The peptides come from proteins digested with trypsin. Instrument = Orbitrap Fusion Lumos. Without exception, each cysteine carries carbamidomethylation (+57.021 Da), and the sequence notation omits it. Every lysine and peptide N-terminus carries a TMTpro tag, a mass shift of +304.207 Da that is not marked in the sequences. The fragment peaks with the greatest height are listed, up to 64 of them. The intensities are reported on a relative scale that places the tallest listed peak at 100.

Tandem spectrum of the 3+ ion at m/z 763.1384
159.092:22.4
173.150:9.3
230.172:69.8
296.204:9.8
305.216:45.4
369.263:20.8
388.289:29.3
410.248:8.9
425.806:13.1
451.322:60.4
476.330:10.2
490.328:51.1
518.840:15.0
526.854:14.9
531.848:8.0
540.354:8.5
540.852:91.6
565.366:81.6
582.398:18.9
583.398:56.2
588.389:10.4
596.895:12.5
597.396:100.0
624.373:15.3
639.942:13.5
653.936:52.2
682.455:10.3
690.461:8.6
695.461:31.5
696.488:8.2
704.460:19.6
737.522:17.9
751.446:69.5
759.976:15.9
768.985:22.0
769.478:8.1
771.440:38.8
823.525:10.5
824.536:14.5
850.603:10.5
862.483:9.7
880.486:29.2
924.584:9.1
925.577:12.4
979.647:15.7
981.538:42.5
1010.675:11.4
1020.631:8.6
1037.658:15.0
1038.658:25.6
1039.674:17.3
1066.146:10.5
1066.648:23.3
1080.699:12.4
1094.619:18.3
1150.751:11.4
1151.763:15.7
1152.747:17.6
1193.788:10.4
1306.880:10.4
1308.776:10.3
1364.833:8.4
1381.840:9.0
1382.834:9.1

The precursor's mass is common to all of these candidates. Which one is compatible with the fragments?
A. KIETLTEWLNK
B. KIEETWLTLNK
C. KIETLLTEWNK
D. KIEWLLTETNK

KIETLLTEWNK, choice C. Matched b and y ions stand at 13 for A, 8 for B, 20 for C and 8 for D.

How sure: near certain, 99%
Assignments:
immonium W 159.092
cleaved tag 305.216
b1^2 369.263
b2^2 425.806
y1 451.322
b3^2 490.328
b4-H2O^2 531.848
b4^2 540.852
y2 565.366
b5-H2O^2 588.389
b5^2 597.396
b6^2 653.936
b7-H2O^2 695.461
b7^2 704.460
b1 737.522
y3 751.446
b8-H2O^2 759.976
b8^2 768.985
b2 850.603
y4-H2O 862.483
y4 880.486
b3 979.647
y5 981.538
b4 1080.699
y6 1094.619
b5 1193.788
b6 1306.880